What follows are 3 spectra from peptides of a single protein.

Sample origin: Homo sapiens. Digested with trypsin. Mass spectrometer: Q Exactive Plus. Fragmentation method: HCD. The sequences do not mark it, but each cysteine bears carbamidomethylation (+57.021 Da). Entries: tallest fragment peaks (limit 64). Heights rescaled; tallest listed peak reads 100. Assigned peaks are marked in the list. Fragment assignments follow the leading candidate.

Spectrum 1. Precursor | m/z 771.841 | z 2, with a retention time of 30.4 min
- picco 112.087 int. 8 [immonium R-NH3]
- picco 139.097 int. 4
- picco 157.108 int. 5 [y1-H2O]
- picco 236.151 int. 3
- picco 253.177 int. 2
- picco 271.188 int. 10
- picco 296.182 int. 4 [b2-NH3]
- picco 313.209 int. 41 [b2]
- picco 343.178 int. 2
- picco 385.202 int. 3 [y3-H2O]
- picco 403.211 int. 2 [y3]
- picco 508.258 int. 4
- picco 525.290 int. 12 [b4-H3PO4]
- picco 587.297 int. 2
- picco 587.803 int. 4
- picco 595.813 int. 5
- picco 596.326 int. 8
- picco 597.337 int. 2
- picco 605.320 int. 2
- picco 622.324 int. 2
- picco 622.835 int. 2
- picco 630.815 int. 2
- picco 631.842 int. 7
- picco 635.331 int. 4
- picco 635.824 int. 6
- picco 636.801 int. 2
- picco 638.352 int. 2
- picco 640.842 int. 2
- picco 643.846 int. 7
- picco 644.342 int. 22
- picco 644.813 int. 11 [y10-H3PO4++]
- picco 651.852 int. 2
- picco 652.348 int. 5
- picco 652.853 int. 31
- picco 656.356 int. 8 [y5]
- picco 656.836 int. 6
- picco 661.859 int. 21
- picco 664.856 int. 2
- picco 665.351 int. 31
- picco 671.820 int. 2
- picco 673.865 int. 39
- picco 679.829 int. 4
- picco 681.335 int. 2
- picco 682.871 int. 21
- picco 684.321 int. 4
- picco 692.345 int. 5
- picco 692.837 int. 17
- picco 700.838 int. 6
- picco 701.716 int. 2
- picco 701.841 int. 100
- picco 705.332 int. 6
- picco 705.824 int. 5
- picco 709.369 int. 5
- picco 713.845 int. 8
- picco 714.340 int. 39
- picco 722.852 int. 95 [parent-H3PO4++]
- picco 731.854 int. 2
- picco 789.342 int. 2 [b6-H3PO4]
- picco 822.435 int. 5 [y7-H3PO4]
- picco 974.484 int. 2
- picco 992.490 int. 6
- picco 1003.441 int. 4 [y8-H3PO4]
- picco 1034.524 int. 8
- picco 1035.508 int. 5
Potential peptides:
* RRET[Phospho]PS[Phospho]PRPMR (prob. 99%)

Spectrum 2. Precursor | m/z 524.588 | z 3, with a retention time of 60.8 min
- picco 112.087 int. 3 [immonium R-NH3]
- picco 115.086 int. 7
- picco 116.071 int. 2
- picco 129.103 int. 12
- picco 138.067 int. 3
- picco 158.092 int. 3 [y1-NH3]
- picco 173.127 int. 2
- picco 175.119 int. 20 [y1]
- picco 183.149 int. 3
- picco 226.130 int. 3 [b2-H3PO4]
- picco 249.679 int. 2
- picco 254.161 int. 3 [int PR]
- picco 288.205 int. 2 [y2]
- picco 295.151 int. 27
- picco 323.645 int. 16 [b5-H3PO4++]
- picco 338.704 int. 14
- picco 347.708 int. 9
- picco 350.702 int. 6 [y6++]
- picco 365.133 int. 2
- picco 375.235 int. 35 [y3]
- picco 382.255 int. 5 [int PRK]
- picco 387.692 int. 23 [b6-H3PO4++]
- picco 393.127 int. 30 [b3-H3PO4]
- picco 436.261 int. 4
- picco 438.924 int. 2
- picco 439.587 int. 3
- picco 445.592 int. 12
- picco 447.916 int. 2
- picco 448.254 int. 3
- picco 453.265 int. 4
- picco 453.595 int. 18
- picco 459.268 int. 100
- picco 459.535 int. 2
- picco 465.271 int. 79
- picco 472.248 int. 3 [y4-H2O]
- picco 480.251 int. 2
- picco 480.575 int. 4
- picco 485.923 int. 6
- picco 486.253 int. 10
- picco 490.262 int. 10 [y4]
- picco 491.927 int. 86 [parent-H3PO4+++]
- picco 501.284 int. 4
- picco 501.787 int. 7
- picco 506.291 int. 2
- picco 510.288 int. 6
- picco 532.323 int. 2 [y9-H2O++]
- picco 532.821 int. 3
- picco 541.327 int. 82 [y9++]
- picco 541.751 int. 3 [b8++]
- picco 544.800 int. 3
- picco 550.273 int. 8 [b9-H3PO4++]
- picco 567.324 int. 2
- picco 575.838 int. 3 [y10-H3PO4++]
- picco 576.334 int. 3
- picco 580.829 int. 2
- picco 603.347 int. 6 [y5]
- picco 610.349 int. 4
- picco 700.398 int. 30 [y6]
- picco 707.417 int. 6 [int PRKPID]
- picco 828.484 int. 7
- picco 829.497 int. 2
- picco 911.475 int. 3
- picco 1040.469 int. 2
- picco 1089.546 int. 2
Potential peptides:
* S[Phospho]RS[Phospho]PRKPIDSLR (prob. 99%)

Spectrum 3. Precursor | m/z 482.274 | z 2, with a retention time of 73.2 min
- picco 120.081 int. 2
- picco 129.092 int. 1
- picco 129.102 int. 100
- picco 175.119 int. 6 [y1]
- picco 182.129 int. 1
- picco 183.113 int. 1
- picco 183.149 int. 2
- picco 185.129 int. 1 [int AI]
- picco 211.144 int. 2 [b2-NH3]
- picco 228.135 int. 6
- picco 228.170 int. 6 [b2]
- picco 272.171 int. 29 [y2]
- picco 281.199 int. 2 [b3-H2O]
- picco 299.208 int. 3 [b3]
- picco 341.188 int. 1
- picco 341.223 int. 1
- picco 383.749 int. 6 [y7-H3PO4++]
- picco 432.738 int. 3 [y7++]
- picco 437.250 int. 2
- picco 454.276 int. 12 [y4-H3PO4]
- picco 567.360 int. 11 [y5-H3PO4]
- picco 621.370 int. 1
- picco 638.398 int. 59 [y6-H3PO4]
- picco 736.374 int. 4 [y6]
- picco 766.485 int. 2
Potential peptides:
* VKAIIS[Phospho]PR (prob. 99%)

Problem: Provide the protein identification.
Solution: Serine/arginine repetitive matrix protein 2 (SRRM2, Q9UQ35).